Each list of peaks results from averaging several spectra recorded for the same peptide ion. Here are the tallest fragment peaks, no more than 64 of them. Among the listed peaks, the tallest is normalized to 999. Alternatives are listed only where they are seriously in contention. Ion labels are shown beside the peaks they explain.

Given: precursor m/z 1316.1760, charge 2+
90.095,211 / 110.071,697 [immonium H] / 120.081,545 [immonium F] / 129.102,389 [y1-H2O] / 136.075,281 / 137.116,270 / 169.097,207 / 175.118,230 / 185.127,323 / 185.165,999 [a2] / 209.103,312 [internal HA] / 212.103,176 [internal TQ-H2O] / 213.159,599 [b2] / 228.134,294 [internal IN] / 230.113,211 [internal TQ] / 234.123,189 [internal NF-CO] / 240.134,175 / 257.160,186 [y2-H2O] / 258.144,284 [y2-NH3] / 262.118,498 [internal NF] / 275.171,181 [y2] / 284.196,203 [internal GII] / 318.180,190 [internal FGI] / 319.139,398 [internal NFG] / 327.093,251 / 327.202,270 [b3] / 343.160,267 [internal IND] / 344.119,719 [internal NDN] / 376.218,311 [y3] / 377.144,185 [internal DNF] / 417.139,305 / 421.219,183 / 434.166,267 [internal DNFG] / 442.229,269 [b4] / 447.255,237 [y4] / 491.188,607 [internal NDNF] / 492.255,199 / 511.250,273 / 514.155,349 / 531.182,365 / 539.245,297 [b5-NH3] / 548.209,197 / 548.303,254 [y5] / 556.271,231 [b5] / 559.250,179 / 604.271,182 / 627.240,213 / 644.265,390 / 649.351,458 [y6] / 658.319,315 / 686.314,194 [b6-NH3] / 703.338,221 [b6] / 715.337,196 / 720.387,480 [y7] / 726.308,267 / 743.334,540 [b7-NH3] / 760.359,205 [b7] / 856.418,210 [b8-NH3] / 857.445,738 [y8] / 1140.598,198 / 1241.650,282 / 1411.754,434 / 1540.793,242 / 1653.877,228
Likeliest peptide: VINDNFGIIEGLMTT[Carbamidomethyl]VHATTATQK (0.99)
Mods: carbamidomethylation on T15
Chemical formula: C114H187N31O38S
Theoretical neutral mass: 2630.3374 Da
Backbone bonds with an ion: 13 of 23

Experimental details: Derived from Escherichia coli. Fragmentation was done with HCD.